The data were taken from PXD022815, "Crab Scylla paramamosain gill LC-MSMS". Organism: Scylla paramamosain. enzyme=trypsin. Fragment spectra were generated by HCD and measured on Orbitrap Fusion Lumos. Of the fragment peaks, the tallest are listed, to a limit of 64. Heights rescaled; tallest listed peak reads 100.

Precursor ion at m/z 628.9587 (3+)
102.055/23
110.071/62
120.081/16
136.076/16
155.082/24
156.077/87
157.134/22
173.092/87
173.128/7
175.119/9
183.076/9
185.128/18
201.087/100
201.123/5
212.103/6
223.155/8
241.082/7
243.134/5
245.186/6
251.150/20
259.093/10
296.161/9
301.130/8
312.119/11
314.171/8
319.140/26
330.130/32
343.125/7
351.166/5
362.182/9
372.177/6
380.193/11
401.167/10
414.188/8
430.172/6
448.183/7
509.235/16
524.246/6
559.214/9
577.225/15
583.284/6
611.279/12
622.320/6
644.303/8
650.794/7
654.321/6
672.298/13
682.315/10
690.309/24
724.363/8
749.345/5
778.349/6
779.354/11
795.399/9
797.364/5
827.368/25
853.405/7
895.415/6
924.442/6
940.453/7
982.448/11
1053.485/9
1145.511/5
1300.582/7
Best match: AEEALASGSELHLEEYH
Posterior probability: 0.99
Chemical formula: C81H121N21O31
Precursor error: +0.3 ppm
Share of listed intensity explained: 76%
Cleavages seen: 11 of 16
Protein: Hemocyanin subunit 1 (A0A0U1ZVT9)
Measured neutral mass: 1883.854 Da
Peptide ends: one end was not made by the enzyme
Order not shown by the fragments: A1-E2, L5-A6, S7-E10
Matched peaks: 156.077: y1, 319.140: y2, 448.183: y3, 577.225: y4, 690.309: y5, 827.368: y6, 414.188: y6++, 940.453: y7, 1300.582: y11, 650.794: y11++, 201.087: b2, 330.130: b3, 401.167: b4, 301.130: y2-H2O, 430.172: y3-H2O, 559.214: y4-H2O, 672.298: y5-H2O, 183.076: b2-H2O, 312.119: b3-H2O, 173.092: a2, 157.134: int(AL-CO), 185.128: int(AL), 223.155: int(LH-CO), 241.082: int(EE-H2O), 243.134: int(EL), 251.150: int(LH), 259.093: int(EE), 296.161: int(EAL-H2O), 314.171: int(EAL), 362.182: int(ELH-H2O), 372.177: int(LEE), 380.193: int(ELH), 509.235: int(HLEE), 102.055: E immonium, 110.071: H immonium, 136.076: Y immonium